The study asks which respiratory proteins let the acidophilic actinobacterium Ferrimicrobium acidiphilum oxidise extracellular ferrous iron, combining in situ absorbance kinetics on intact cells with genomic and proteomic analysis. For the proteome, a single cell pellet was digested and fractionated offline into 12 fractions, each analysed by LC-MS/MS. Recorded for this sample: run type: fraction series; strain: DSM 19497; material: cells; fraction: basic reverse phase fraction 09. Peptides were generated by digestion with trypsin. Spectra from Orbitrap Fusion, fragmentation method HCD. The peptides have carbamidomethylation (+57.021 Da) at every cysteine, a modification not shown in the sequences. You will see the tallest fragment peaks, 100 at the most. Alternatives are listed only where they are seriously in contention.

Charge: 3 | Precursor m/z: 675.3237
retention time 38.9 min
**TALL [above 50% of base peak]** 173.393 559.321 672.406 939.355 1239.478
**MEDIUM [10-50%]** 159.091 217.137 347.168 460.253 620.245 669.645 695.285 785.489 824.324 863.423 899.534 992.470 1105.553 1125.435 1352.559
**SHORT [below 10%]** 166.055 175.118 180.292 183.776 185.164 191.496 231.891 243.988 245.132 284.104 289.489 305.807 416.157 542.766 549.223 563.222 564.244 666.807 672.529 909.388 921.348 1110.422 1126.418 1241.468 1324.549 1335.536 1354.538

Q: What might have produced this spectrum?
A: RYDEMEDWNLIVIGDR, probability 0.99

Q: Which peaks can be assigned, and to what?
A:
159.091: Imm-W
175.118: y1
347.168: y3
416.157: DWN internal
460.253: y4
559.321: y5
563.222: b8++
564.244: b4
620.245: b9++
669.645: precursor-NH3+++
672.406: y6
695.285: b5
785.489: y7
824.324: b6
899.534: y8
921.348: b7-H2O
939.355: b7
1125.435: b8
1239.478: b9
1335.536: b10-NH3
1352.559: b10

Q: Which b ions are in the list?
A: b4, b5, b6, b7, b8, b9 and b10.

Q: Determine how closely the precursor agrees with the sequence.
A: Theoretical m/z 675.3229; mass error +1.2 ppm.

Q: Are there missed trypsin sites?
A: It contains 1, located after R1.

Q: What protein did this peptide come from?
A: Uncharacterized protein (FEAC_13880, A0A0D8FUV0), residues 18 to 33.